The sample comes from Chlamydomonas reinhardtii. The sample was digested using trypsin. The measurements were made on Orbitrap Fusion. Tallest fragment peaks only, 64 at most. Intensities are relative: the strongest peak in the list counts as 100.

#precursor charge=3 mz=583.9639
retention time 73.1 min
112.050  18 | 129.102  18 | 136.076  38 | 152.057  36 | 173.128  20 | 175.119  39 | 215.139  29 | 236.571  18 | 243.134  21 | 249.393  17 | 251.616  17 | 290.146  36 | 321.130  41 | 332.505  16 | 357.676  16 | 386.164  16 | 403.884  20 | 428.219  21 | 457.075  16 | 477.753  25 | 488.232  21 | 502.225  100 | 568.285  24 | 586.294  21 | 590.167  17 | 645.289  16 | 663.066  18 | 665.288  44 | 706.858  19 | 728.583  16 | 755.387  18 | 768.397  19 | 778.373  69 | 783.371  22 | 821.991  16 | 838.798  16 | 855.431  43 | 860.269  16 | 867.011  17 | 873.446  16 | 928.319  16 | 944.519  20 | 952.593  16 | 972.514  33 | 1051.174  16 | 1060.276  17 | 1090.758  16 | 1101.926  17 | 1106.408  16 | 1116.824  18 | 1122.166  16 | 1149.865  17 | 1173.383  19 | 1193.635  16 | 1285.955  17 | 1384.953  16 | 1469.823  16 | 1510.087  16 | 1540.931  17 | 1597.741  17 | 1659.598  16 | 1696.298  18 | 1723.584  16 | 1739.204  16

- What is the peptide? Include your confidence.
  QRAETLSSVLYPDDR
Confidence in the match: near certain, 99%
Runners-up: nothing close

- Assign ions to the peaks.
  502.225 y4 | 778.373 y6 | 665.288 y5 | 855.431 b8-H2O | 175.119 y1 | 136.076 immonium Y | 290.146 y2 | 972.514 b9 | 477.753 b9-H2O++ | 568.285 b5-H2O | 428.219 b8-H2O++ | 586.294 b5 | 944.519 a9 | 768.397 b7-H2O | 251.616 y4++ | 873.446 b8

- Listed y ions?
  y1, y2, y4, y5 and y6.

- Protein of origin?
  Alpha-1,4 glucan phosphorylase (CHLRE_12g552200v5, A8IYK1), residues 440 to 454; number of other genes with the same peptide: 1.

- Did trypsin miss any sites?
  Uncut after R2; total 1.

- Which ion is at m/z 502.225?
  That peak, m/z 502.225, is y4: the last 4 residues (PDDR), charge 1+.